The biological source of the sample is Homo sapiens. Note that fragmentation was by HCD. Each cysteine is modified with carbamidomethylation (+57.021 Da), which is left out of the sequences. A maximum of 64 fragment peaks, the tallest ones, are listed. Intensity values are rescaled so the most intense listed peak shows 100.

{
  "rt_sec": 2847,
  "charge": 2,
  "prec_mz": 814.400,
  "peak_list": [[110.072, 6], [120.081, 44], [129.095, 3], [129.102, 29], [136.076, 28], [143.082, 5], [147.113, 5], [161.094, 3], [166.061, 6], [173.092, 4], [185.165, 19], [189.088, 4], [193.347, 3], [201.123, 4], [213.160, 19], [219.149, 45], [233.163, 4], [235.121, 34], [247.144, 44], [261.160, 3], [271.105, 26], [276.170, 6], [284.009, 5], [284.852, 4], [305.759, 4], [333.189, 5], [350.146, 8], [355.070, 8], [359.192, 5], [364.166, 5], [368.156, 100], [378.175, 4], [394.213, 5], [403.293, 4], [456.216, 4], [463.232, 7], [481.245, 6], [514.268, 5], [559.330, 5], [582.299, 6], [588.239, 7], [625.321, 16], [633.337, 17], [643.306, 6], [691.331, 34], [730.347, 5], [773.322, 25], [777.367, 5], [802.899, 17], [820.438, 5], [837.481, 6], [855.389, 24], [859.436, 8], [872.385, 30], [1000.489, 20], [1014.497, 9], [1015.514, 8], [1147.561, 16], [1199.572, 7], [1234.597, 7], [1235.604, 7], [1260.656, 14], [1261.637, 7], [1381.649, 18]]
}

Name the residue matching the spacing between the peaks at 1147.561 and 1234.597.
The gap comes to 87.036. The residue that fits is serine (S), residue mass 87.032.

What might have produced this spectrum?
FVFSFKVGQGYPHD
Chance of being right: 0.99

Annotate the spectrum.
368.156,y3
219.149,a2
247.144,b2
120.081,Imm-F
235.121,internal PH
691.331,y12++
872.385,y8
136.076,Imm-Y
271.105,y2
773.322,y7
1000.489,y9
1381.649,y12
1147.561,y10
1260.656,b11
350.146,y3-H2O
1235.604,y11 isotope
1234.597,y11
588.239,y5
463.232,b4-H2O
481.245,b4
276.170,internal FK
837.481,b7-H2O
110.072,Imm-H
394.213,b3

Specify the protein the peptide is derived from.
NEDD8-conjugating enzyme Ubc12 (UBE2M, P61081), residues 76 to 89.

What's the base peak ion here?
m/z 368.156 = y3; the last 3 residues (PHD), charge 1+.

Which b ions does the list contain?
b2, b3, b4 and b11.

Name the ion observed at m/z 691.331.
The signal at m/z 691.331 corresponds to y12++, namely the last 12 residues (FSFKVGQGYPHD), charge 2+.